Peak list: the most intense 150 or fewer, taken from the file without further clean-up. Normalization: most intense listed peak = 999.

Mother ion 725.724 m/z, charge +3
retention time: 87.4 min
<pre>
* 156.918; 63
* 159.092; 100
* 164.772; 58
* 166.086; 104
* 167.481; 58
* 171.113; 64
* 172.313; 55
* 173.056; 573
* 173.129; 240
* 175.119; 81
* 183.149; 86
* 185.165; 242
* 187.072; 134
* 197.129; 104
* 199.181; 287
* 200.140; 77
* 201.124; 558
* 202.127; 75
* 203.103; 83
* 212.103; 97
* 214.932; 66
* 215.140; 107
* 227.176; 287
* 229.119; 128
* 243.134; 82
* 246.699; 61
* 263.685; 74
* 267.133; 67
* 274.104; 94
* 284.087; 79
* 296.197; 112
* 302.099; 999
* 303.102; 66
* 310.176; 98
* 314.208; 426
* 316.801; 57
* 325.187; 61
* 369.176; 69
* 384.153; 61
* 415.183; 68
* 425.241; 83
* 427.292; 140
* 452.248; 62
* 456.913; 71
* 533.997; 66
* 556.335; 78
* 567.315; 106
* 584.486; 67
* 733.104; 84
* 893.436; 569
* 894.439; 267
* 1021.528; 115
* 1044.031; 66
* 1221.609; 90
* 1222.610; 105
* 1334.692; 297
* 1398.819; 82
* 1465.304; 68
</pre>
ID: DGEISLLILEAKPNDSGLYK
Probability correct: 90%
PTMs: none
Calculated monoisotopic mass: 2174.1471 Da
Backbone bonds with an ion: 9 of 19
Order taken from the database: D1-G2, S5-I8, E10-A11, P13-D15, S16-L18, Y19-K20
Assignments:
  173.056 b2
  274.104 a3
  284.087 b3-H2O
  296.197 internal-ISL-H2O
  302.099 b3
  303.102 b3 iso1
  310.176 y2
  314.208 internal-ISL
  415.183 b4
  427.292 internal-ISLL
  567.315 y5
  893.436 y8
  894.439 y8 iso1
  1021.528 y9
  1221.609 y11
  1222.610 y11 iso1
  1334.692 y12

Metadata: The digestion used trypsin. Analysis was carried out on Q Exactive.